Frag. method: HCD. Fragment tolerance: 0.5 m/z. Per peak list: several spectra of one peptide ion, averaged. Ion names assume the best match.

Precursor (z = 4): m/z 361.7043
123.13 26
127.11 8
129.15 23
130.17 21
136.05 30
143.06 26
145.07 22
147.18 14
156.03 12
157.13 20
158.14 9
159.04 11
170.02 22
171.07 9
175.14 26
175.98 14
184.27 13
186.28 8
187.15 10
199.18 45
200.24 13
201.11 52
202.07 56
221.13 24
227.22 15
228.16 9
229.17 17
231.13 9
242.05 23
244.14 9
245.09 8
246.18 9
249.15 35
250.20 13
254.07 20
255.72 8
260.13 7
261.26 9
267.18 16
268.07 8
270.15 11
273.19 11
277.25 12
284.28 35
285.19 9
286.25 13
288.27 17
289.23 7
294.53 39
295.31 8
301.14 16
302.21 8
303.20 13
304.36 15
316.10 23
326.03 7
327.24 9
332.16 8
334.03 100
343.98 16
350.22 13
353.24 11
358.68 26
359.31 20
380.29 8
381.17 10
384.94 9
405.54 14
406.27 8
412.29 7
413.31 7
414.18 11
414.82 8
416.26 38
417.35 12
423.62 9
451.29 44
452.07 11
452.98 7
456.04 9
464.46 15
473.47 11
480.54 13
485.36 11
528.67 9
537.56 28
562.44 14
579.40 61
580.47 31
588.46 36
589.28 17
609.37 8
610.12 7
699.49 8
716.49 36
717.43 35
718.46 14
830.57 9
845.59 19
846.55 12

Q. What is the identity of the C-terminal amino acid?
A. Lysine (K).

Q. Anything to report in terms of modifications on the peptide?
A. None.

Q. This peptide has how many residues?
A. 12 residues long.

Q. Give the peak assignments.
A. y1 +K (147.18), y2 +R (303.20), y3 +I (416.26), y4 +Y (579.40), y5 +H (716.49), y6 +E (845.59), y8 2+ +DL (537.56), y10 2+ +GS (609.37), b2 +LI (227.22), b3 +G (284.28), a2 (199.18), imm. Y (136.05), y3 M+1 (417.35), y4 M+1 (580.47), y6 M+1 (846.55)

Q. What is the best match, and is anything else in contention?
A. {"LIGSDLEHYIRK": "high"}

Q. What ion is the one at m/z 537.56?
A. Peak at m/z 537.56, assigned y8 2+: the last 8 residues (DLEHYIRK), charge 2+.

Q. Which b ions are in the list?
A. b2 and b3.

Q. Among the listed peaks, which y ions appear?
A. y1, y2, y3, y4, y5, y6, y8 and y10.